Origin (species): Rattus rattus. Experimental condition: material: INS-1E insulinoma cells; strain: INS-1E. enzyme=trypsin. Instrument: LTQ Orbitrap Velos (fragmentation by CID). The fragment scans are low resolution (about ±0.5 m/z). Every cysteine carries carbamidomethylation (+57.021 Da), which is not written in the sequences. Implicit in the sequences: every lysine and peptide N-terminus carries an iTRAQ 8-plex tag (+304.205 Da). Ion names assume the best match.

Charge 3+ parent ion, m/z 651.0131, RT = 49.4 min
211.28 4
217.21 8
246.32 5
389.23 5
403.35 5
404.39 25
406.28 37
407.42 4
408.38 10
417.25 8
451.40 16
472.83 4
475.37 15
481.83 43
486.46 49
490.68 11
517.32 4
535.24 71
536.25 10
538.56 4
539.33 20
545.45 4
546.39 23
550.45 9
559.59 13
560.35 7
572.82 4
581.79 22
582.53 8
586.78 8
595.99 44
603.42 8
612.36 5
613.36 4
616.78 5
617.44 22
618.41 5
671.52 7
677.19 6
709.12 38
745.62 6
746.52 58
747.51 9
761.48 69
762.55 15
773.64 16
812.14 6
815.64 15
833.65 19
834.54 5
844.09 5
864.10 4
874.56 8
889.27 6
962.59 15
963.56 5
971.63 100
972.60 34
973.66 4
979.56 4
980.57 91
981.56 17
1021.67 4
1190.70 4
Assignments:
  246.32 y2 +AR
  406.28 y3 +C
  535.24 y4 +E
  761.48 y6 +LL
  874.56 y7 +L
  971.63 y8 +P
  486.46 y8++
  603.42 y10++ +SM[Oxidation]
  404.39 b1 +V
  475.37 b2 +A
  546.39 b3 +A
  617.44 b4 +A
  746.52 b5 +E
  833.65 b6 +S
  980.57 b7 +M[Oxidation]
  490.68 b7++
  539.33 b8++ +P
  1190.70 b9 +L
  595.99 b9++
  709.12 b11++ +LL
  773.64 b12++ +E
  889.27 b14++ +CA
  389.23 y3-NH3
  517.32 y4-H2O
  962.59 b7-H2O
  481.83 b7-H2O++
  407.42 y3 iso1
  536.25 y4 iso1
  618.41 b4 iso1
  747.51 b5 iso1
  762.55 y6 iso1
  834.54 b6 iso1
  963.56 b7-H2O iso1
  972.60 y8 iso1
  981.56 b7 iso1
Suggested sequence: VAAAESM[Oxidation]PLLLECAR
Estimated probability: 99%
Calculated mass: 1950.0221 Da | Mass error: -2.4 ppm | Share of listed intensity explained: 81% | Cleavages seen: 13 of 14 | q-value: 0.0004 | Measured neutral mass: 1950.017 Da